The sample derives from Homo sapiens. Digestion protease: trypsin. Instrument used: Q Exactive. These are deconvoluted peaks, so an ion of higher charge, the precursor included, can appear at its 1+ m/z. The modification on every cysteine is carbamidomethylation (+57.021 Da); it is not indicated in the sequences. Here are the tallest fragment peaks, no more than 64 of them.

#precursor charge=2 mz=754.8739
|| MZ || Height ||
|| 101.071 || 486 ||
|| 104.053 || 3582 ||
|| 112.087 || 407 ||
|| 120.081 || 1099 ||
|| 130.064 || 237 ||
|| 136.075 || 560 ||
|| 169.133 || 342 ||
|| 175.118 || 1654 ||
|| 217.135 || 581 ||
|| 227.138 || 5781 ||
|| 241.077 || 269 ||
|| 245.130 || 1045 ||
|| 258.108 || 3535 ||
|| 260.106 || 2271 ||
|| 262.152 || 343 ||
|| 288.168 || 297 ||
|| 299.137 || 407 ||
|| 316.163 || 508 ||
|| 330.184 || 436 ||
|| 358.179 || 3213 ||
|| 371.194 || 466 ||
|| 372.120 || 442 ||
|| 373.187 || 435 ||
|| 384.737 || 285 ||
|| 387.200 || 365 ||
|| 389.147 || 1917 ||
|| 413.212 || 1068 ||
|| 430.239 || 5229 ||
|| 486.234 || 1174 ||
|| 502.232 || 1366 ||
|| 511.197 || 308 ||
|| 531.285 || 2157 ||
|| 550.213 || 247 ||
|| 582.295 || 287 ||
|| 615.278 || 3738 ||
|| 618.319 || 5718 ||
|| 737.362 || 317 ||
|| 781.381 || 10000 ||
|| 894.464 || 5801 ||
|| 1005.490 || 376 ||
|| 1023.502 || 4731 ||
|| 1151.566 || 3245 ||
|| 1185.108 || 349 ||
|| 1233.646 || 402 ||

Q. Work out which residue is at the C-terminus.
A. That is arginine (R).

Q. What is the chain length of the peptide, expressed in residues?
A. It contains 13 residues.

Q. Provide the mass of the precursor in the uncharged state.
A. Result 1507.733 Da; calc: (m/z − 1.00728) × 2.

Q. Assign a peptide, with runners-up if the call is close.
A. [Acetyl]-ALMQELYSTPASR
Confidence in the match: near certain

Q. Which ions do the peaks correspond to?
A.
- Q immonium, 101.071
- M immonium, 104.053
- R-NH3 immonium, 112.087
- Y immonium, 136.075
- y1, 175.118
- int LM-CO, 217.135
- b2, 227.138
- int LM, 245.130
- int QE, 258.108
- int MQ, 260.106
- y2, 262.152
- y3-NH3, 316.163
- a3, 330.184
- b3, 358.179
- int QEL, 371.194
- int LMQ, 373.187
- int MQE, 389.147
- y4-NH3, 413.212
- y4, 430.239
- b4, 486.234
- int LMQE, 502.232
- y5, 531.285
- b5, 615.278
- y6, 618.319
- y7, 781.381
- y8, 894.464
- y9-H2O, 1005.490
- y9, 1023.502
- y10, 1151.566

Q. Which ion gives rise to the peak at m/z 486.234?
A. The ion at m/z 486.234 is b4, corresponding to the first 4 residues (ALMQ), charge 1+.

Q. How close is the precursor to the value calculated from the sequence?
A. Theoretical m/z 754.8743; mass error -0.6 ppm.

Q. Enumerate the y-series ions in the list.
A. y1, y2, y4, y5, y6, y7, y8, y9 and y10.

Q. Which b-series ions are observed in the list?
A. b2, b3, b4 and b5.